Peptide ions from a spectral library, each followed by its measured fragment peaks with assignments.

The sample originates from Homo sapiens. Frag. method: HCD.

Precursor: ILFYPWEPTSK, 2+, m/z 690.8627
[101.07:0.053] [102.06:0.066](imm(E)) [110.07:0.147] [120.08:0.500](imm(F)) [129.10:0.207](y1-H2O)
[130.09:0.045](y1-NH3) [136.08:0.235](imm(Y)) [143.12:0.062] [147.11:0.119](y1) [159.09:0.065](imm(W))
[175.12:0.053] [183.15:0.043] [185.13:0.040] [185.16:0.041] [199.18:0.935](a2)
[201.12:0.062] [211.14:0.040] [215.14:0.038] [227.18:1.000](b2) [233.16:0.051](int(LF-CO))
[234.14:0.050](y2) [244.17:0.126] [261.16:0.153](int(LF)) [272.17:0.051] [283.14:0.269]
[284.14:0.093](int(PW)) [289.15:0.114] [301.19:0.041] [329.22:0.044] [346.18:0.122]
[372.17:0.039] [373.18:0.047] [374.24:0.297](b3) [403.20:0.181] [413.18:0.144](int(PWE))
[414.23:0.129](y4-H2O) [422.71:0.244](y7^2+) [432.24:0.795](y4) [477.30:0.046] [486.30:0.103]
[504.25:0.130] [509.31:0.062] [543.27:0.054](y5-H2O) [546.79:0.043] [561.29:0.128](y5)
[605.85:0.043] [672.86:0.040] [681.35:0.058] [747.37:0.112](y6) [757.35:0.042]
[778.41:0.051] [844.42:0.934](y7) [865.44:0.143] [893.51:0.045] [894.51:0.049]
[959.52:0.039] [960.49:0.061] [978.51:0.142] [1007.49:0.231](y8) [1008.48:0.151]
[1091.59:0.044] [1092.57:0.265] [1154.55:0.237](y9) [1357.64:0.039]
Conf.: near certain, 99%

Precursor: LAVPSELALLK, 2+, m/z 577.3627
[110.07:0.016] [120.08:0.081] [129.10:0.040](y1-H2O) [130.09:0.020](y1-NH3) [136.07:0.035]
[147.11:0.063](y1) [157.13:0.197](a2) [175.12:0.014] [185.09:0.048](int(PS)) [185.13:0.670](b2)
[186.12:0.062] [187.14:0.019] [197.13:0.016](int(VP)) [213.99:0.015] [215.14:0.019]
[239.09:0.074] [239.17:0.092] [256.00:0.063] [257.00:0.034] [260.20:0.019](y2)
[266.99:0.033] [274.01:0.034] [280.01:0.036] [284.01:0.050] [284.20:0.062](b3)
[285.01:0.102] [296.12:0.015](int(PSE-H2O)) [297.03:0.020] [299.06:0.060] [314.13:0.044](int(PSE))
[355.07:0.342] [373.28:0.041](y3) [419.00:0.015] [427.22:0.040](int(PSEL)) [435.77:0.592](y8^2+)
[444.31:0.020](y4) [453.96:0.022] [454.97:0.185] [455.96:0.018] [464.96:0.036]
[465.95:0.073] [470.26:0.016] [478.97:0.042] [480.24:0.044] [485.30:0.081](y9^2+)
[490.96:0.016] [498.25:0.101](int(PSELA)) [501.75:0.070] [502.24:0.021] [552.74:0.015]
[557.40:0.044](y5) [583.34:0.046] [593.32:0.035] [611.34:0.159](int(PSELAL)) [686.44:0.058](y6)
[696.43:0.036] [724.42:0.080] [773.48:0.176](y7) [852.52:0.014](y8-H2O) [870.53:1.000](y8)
[905.43:0.014] [942.58:0.044] [969.59:0.080](y9) [1040.63:0.039](y10)
Conf.: near certain, 99%

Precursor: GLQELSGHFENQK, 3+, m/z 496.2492
[110.07:0.210](imm(H)) [120.08:0.088](imm(F)) [129.07:0.064] [129.10:0.232](y1-H2O) [130.09:0.105](y1-NH3)
[143.12:1.000](a2) [147.11:0.102](y1) [171.11:0.182](b2) [171.15:0.050] [175.12:0.088]
[195.08:0.052] [195.09:0.047](int(GH)) [197.13:0.053] [212.10:0.107] [215.14:0.108]
[230.11:0.054](int(QE-CO)) [240.10:0.135](int(QE-H2O)) [240.13:0.079] [241.08:0.070] [258.11:0.093](int(QE))
[258.15:0.141](y2-NH3) [264.11:0.049](int(SGH-H2O)) [282.12:0.079](int(SGH)) [285.14:0.050](int(HF)) [303.65:0.059]
[317.65:0.048] [337.15:0.046] [353.18:0.048] [354.17:0.060] [355.17:0.059]
[360.20:0.212] [372.19:0.071](y3-NH3) [389.22:0.160](y3) [401.70:0.183](y6^2+) [430.21:0.081](y7^2+)
[433.54:0.049] [473.29:0.111] [473.73:0.230](y8^2+) [478.24:0.050] [500.25:0.058](y4-H2O)
[506.24:0.058] [512.73:0.046] [518.26:0.142](y4) [530.27:0.092](y9^2+) [558.23:0.062]
[585.78:0.072](y10-H2O^2+) [601.35:0.112] [607.29:0.088] [634.30:0.076] [635.29:0.103]
[648.30:0.072](y5-NH3) [649.81:0.077](y11-H2O^2+) [650.31:0.153](y11-NH3^2+) [665.33:0.350](y5) [672.28:0.049]
[782.35:0.090] [791.44:0.055] [802.39:0.066](y6) [859.41:0.121](y7) [911.40:0.059]
[929.42:0.048](y8-NH3) [946.44:0.147](y8) [1025.44:0.070] [1059.53:0.062](y9)
Conf.: near certain, 99%

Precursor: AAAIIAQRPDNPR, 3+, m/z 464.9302
[110.07:0.063] [112.09:0.027](imm(R-NH3)) [115.09:0.434](a2) [129.10:0.080] [130.09:0.058]
[136.08:0.027] [140.08:0.027] [143.08:0.515](b2) [147.11:0.063] [157.13:0.356](int(AI-CO))
[158.09:0.032](y1-NH3) [169.10:0.216] [175.12:0.241](y1) [183.08:0.099] [185.13:0.159](int(AI))
[199.18:0.082](int(II-CO)) [200.10:0.032](int(AQ)) [214.12:0.445](b3) [227.18:0.051](int(II)) [255.15:0.100](y2-NH3)
[256.17:0.033](int(AAI)) [268.14:0.028] [272.17:0.145](y2) [298.21:0.062](int(AII)) [299.21:0.120](a4)
[317.22:0.028] [318.06:0.030] [324.17:0.028] [327.20:0.097](b4) [356.21:0.033](int(AQR))
[361.03:0.084] [368.21:0.035](y3-H2O) [369.19:0.204](y3-NH3) [374.17:0.048] [386.18:0.027]
[386.22:0.759](y3) [395.21:0.053] [441.73:0.064](y7^2+) [477.25:0.490](y8^2+) [514.26:0.065]
[530.19:0.069] [533.79:1.000](y9^2+) [541.31:0.093] [568.29:0.140] [590.34:0.307](y10^2+)
[598.30:0.364](y5) [612.35:0.122] [625.85:0.658](y11^2+) [653.41:0.059] [661.37:0.072](y12^2+)
[661.88:0.077](y12^2+ M+1) [681.37:0.328] [682.36:0.077] [737.37:0.069](y6-NH3) [747.33:0.221]
[748.32:0.056] [757.35:0.028] [794.45:0.124] [795.42:0.111] [796.41:0.034]
[865.50:0.263] [893.46:0.076] [936.47:0.118](y8-NH3) [979.53:0.056]
Conf.: near certain, 99%

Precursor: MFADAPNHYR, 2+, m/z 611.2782
[120.08:0.264](imm(F)) [120.09:0.031] [122.05:0.036] [132.08:0.088] [175.12:0.054](y1)
[206.10:0.326] [219.11:0.049](int(FA)) [222.14:0.045] [251.12:0.832](a2) [253.82:0.057]
[258.11:0.052](int(ADA)) [279.12:0.139](b2) [329.92:0.059] [332.14:0.067] [334.14:0.117](int(FAD))
[338.18:0.094](y2) [350.16:0.084](b3) [475.25:0.088](y3) [669.31:0.109](y5-NH3) [686.34:0.886](y5)
[757.38:1.000](y6) [872.41:0.113](y7) [943.44:0.289](y8) [1038.45:0.076]
Conf.: near certain, 99%